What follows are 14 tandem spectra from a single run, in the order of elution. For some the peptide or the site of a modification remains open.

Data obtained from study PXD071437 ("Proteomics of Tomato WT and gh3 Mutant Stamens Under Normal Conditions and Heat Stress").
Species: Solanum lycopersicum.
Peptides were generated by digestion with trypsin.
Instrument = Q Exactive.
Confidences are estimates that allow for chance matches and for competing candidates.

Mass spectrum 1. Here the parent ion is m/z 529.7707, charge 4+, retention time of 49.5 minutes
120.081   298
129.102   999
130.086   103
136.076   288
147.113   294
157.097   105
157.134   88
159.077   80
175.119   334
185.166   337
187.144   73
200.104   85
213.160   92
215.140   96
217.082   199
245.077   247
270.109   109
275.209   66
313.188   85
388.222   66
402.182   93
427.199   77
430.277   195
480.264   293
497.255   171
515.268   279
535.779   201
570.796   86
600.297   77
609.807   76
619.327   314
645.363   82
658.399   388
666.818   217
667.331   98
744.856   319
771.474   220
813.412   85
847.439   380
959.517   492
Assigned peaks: 147.11: y1+ +K; 275.21: y2+ +K; 959.52: y8+; 480.26: y8++; 666.82: y11++ +DEE; 744.86: y13++ +GV; 200.10: b2+ +QA; 313.19: b3+ +I; 515.27: b5+ +MA; 129.10: y1-H2O+; 130.09: y1-NH3+; 535.78: y9-H2O++; 600.30: y10-H2O++; 427.20: b4-NH3+; 497.26: b5-H2O+
Peptide matches:
1. QAIMAIGVDEEPDKDTQKK, 0.90

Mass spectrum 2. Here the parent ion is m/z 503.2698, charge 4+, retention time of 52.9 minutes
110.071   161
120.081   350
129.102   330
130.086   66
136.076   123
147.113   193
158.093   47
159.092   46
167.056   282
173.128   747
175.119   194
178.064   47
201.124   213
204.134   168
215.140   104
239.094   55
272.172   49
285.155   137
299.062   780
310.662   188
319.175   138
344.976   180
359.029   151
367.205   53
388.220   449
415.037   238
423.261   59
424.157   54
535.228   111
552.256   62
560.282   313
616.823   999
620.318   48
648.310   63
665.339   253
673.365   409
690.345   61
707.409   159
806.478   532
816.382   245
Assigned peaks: 175.12: y1+ +R; 816.38: y7+; 560.28: y9++ +FR; 616.82: y10++ +L; 673.37: y11++ +L; 552.26: b5+; 665.34: b6+ +I; 158.09: y1-NH3+; 535.23: b5-NH3+; 648.31: b6-NH3+; 285.16: internal GNI; 424.16: internal HDGN; 110.07: imm. H; 120.08: imm. F
Peptide matches:
1. KHDGNILLFRPEENATR, 0.90

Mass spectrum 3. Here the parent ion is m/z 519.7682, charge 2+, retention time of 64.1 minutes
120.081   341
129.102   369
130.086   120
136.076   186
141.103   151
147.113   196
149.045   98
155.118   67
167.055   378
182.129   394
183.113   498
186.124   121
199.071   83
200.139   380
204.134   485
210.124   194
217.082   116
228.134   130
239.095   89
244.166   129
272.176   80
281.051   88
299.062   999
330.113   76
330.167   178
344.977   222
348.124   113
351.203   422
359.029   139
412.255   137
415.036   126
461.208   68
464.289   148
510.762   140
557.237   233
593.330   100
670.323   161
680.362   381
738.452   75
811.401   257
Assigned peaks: 147.11: y1+ +K; 204.13: y2+ +G; 351.20: y3+ +F; 464.29: y4+ +L; 593.33: y5+ +E; 680.36: y6+ +S; 811.40: y7+ +M; 228.13: b2+ +QV; 129.10: y1-H2O+; 130.09: y1-NH3+; 186.12: y2-H2O+; 210.12: b2-H2O+; 557.24: b5-H2O+; 670.32: b6-H2O+; 200.14: a2+; 510.76: prec-H2O++; 199.07: internal SE-H2O; 217.08: internal SE; 330.11: internal MSE-H2O; 330.17: internal SEL; 348.12: internal MSE; 461.21: internal MSEL; 120.08: imm. F
Peptide matches:
1. QVMSELFGK, 0.99

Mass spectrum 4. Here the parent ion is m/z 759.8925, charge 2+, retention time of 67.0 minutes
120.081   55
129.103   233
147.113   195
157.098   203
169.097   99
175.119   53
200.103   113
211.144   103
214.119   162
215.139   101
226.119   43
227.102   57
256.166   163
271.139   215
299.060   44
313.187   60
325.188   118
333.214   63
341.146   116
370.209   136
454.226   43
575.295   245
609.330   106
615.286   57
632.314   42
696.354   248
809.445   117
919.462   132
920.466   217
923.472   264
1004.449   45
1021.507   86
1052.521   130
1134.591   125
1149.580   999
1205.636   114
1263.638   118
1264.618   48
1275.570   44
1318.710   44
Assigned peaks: 147.11: y1+ +K; 333.21: y3+ +SV; 609.33: y5+ +FE; 696.35: y6+ +S; 809.45: y7+ +L; 1052.52: y9+ +EN; 1149.58: y10+ +P; 575.30: y10++; 632.31: y11++ +N; 157.10: b2+ +VG; 256.17: b3+ +V; 370.21: b4+ +N; 129.10: a2+; 214.12: internal VN; 227.10: internal PE; 271.14: internal GVN; 341.15: internal NPE; 120.08: imm. F
Peptide matches:
1. VGVNPENLSFESVK, 0.99

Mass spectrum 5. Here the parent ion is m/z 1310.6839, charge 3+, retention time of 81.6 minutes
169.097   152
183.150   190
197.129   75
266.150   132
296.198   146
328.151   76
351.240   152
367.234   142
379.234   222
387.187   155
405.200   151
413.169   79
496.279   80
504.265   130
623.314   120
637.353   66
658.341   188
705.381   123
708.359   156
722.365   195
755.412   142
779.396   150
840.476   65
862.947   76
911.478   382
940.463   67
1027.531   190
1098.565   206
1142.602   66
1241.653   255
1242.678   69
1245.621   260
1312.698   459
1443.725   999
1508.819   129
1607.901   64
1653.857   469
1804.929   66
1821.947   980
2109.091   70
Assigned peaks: 405.20: y3+ +EEK; 504.27: y4+ +V; 1245.62: y11+; 623.31: y11++; 1443.73: y13+ +PT; 722.37: y13++; 1653.86: y15+ +PI; 862.95: y16++ +A; 1821.95: y17+ +P; 911.48: y17++; 1142.60: b10+; 1241.65: b11+ +V; 1312.70: b12+ +A; 705.38: b13++ +P; 1508.82: b14+ +V; 1607.90: b15+ +V; 2109.09: b20+; 387.19: y3-H2O+; 1804.93: y17-NH3+; 197.13: b2-H2O+; 637.35: b6-H2O+; 169.10: internal AP; 266.15: internal PAP; 296.20: internal PVV; 328.15: internal TPE; 367.23: internal VAPV; 379.23: internal PAPI; 496.28: internal PVVAE
Peptide matches:
1. ITPETIKTEEVAPVVAEETAPAPIPTPTEETALVEEK, 0.90

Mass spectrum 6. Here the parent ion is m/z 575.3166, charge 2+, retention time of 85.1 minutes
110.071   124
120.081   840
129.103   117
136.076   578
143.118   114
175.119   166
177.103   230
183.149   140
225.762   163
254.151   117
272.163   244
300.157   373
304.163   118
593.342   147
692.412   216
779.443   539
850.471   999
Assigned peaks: 175.12: y1+ +R; 593.34: y5+; 692.41: y6+ +V; 779.44: y7+ +S; 850.47: y8+ +A; 300.16: b3+ +(+42.01)-SGI; 272.16: a3+; 120.08: imm. F
Peptide matches:
1. (+42.01)-SGIASVSFLAR, 0.99

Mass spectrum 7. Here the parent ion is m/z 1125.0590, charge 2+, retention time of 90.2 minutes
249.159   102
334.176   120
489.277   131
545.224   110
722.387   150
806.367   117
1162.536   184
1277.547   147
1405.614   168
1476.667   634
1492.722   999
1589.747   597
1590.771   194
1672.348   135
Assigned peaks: 489.28: y4+; 806.37: y7+ +DSD; 1162.54: y10+ +IQD; 1277.55: y11+ +D; 1405.61: y12+ +Q; 1476.67: y13+ +A; 1589.75: y14+ +L; 334.18: b3+ +IYG; 249.16: a2+
Peptide matches:
1. IYGLNVLAQDIQDDSDNVTR, 0.90

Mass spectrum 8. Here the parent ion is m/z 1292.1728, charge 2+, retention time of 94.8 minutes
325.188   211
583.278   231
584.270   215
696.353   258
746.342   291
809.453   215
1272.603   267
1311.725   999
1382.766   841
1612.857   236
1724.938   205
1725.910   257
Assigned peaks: 1311.73: y12+; 1382.77: y13+ +A; 1724.94: y16+ +LND; 746.34: b6+; 1272.60: b11+; 325.19: internal PLN; 583.28: internal PLNEE; 696.35: internal PLNEEI
Peptide matches:
1. YPLNEEILNDAPNINEAATQLIK, 0.60
2. something else, 0.40

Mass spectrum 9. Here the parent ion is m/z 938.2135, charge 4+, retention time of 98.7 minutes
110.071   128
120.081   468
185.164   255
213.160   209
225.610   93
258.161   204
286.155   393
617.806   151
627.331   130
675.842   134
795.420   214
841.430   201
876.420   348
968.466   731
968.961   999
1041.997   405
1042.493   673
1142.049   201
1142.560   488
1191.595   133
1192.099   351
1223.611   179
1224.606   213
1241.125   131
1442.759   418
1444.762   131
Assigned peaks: 1223.61: y11+; 876.42: y15++; 968.47: y17++ +PS; 1042.00: y18++ +F; 1142.05: y20++ +SI; 1191.60: y21++ +V; 1241.13: y22++ +V; 213.16: b2+ +VL; 841.43: b8+; 185.16: a2+; 627.33: internal PETTVV; 110.07: imm. H; 120.08: imm. F; 968.96: y17++ M+1; 1042.49: y18++ M+1; 1142.56: y20++ M+1; 1192.10: y21++ M+1; 1224.61: y11+ M+1
Peptide matches:
1. VLEDGVLDPETTVVSIFPSPMHYAGPTEVQWHAK, 0.90

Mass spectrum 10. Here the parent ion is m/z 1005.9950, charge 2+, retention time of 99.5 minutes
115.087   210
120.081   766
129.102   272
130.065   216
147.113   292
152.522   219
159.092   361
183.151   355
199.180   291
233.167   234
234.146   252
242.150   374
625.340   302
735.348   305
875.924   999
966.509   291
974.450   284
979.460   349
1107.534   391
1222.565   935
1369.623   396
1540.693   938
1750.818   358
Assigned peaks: 735.35: y7+; 979.46: y9+ +MI; 1107.53: y11+ +GA; 1222.57: y12+ +D; 1369.62: y13+ +F; 1540.69: y15+ +GN; 1750.82: y17+ +PL; 875.92: y17++; 625.34: b6-NH3+; 233.17: a2+; 120.08: imm. F
Peptide matches:
1. LFPLGNFDGAMITMGSSPR, 0.90

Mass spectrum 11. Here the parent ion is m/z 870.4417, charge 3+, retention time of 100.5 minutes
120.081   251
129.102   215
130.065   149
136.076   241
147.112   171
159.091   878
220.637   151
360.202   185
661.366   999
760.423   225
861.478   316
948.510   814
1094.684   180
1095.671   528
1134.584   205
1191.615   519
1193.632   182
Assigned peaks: 360.20: y3+ +QGR; 661.37: y6+ +TTV; 760.42: y7+ +V; 861.48: y8+ +T; 948.51: y9+ +S; 1134.58: y10+ +W; 1191.62: y11+ +G; 159.09: imm. W
Peptide matches:
1. SGVSETVVLNMSTLGWSTVTTVQGR, 0.90

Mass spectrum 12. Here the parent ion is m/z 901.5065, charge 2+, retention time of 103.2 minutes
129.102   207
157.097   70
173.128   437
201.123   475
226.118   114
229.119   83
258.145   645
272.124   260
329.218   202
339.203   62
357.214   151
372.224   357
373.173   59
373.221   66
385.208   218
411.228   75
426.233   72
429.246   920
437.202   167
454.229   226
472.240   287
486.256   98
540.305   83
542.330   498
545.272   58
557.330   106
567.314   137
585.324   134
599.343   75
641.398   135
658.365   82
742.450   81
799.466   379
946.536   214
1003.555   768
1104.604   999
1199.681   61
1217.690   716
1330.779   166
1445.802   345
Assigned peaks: 372.22: y3+ +PQK; 429.25: y4+ +G; 542.33: y5+ +L; 641.40: y6+ +V; 742.45: y7+ +T; 946.54: y9+ +FG; 1104.60: y11+ +TG; 1217.69: y12+ +L; 1330.78: y13+ +I; 1445.80: y14+ +D; 201.12: b2+ +SL; 258.15: b3+ +G; 357.21: b4+ +V; 472.24: b5+ +D; 585.32: b6+ +I; 1003.56: b10+; 129.10: y1-H2O+; 1199.68: y12-H2O+; 339.20: b4-H2O+; 454.23: b5-H2O+; 567.31: b6-H2O+; 173.13: a2+; 329.22: a4+; 557.33: a6+; 157.10: internal GV; 226.12: internal PQ; 229.12: internal DI; 272.12: internal GVD; 385.21: internal LGVD
Peptide matches:
1. SLGVDILTGFGTVLGPQK, 0.99

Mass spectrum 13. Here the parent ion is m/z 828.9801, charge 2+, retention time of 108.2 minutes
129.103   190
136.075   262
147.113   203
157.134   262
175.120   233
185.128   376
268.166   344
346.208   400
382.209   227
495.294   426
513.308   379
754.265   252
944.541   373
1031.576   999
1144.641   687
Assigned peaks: 147.11: y1+ +K; 346.21: y3+ +AQ; 944.54: y9+; 1031.58: y10+ +S; 185.13: b2+ +AI; 513.31: b6+; 129.10: y1-H2O+; 268.17: b3-H2O+; 495.29: b6-H2O+; 157.13: a2+
Peptide matches:
1. AITAGVLSAISDLVAQK, 0.90

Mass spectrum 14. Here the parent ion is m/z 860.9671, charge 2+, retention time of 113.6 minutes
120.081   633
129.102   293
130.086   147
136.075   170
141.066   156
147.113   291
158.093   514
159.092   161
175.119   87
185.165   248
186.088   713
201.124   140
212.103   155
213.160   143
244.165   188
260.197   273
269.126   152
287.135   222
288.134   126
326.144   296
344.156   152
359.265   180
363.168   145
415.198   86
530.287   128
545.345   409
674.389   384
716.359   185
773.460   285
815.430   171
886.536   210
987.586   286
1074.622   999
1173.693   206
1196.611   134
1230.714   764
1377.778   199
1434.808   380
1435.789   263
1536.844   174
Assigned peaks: 147.11: y1+ +K; 260.20: y2+ +L; 359.27: y3+ +V; 545.35: y4+ +W; 674.39: y5+ +E; 773.46: y6+ +V; 886.54: y7+ +L; 987.59: y8+ +T; 1074.62: y9+ +S; 1173.69: y10+ +V; 1230.71: y11+ +G; 1377.78: y12+ +F; 1434.81: y13+ +G; 186.09: b2+ +NA; 287.14: b3+ +T; 344.16: b4+ +G; 129.10: y1-H2O+; 130.09: y1-NH3+; 269.13: b3-H2O+; 326.14: b4-H2O+; 158.09: a2+; 185.17: internal LV-CO; 213.16: internal LV; 363.17: internal TGFG; 415.20: internal VEW; 120.08: imm. F; 159.09: imm. W
Peptide matches:
1. NATGFGVSTLVEWVLK, 0.99